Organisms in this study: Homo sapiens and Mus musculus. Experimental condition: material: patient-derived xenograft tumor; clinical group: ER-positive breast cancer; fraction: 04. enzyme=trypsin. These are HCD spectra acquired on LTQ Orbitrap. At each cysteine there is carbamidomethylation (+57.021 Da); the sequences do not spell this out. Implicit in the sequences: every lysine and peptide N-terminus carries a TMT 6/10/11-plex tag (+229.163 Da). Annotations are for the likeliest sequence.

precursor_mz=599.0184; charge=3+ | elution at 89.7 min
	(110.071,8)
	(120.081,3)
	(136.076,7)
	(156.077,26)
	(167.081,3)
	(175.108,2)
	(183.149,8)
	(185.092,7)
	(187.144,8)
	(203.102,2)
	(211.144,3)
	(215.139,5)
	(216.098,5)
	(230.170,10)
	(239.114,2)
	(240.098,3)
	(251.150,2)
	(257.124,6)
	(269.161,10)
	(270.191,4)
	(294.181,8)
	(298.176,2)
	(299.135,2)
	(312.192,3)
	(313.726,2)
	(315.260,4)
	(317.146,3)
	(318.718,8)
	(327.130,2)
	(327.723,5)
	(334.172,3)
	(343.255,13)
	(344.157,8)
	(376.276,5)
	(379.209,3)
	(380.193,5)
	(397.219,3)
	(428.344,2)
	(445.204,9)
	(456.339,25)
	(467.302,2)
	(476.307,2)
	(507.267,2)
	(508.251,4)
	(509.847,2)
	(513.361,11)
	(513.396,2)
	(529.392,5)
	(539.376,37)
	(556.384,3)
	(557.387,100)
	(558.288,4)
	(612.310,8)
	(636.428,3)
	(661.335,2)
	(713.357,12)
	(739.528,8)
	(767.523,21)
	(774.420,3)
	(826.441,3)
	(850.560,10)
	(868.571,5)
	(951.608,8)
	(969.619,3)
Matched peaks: b3 at 557.387 | b3-H2O at 539.376 | y1 at 156.077 | b2 at 456.339 | b5 at 767.523 | b1 at 343.255 | y6 at 713.357 | y2 at 269.161 | tag ion at 230.170 | b6-H2O at 850.560 | internal TSQQ at 445.204 | internal SQQ at 344.157 | y5 at 612.310 | b7-H2O at 951.608 | imm(H) at 110.071 | a5 at 739.528 | internal LT-CO at 187.144 | internal LTP-H2O at 294.181 | internal PI-CO at 183.149 | internal TT-H2O at 185.092 | internal QQ at 257.124 | internal SQ at 216.098 | b6 at 868.571 | y3-NH3 at 380.193 | internal LT at 215.139 | a3 at 529.392 | a1 at 315.260 | y4-NH3 at 508.251 | y3-H2O at 379.209 | y3 at 397.219 | internal PI at 211.144 | b4-H2O at 636.428 | y7 at 826.441 | internal LTP at 312.192 | internal TSQ at 317.146 | b7 at 969.619 | a2 at 428.344 | internal TT-CO at 175.108 | internal TT at 203.102 | internal TSQ-H2O at 299.135 | y4-H2O at 507.267 | y2-H2O at 251.150
Candidate sequences: {"LLTPITTLTSQQIH": "near certain"}
Molecular formula: C78[13C]4H140N19[15N]O24
Calculated mass: 1794.0454 Da
Bond coverage: 11 of 13
Order taken from the database: P4-I5, S10-Q11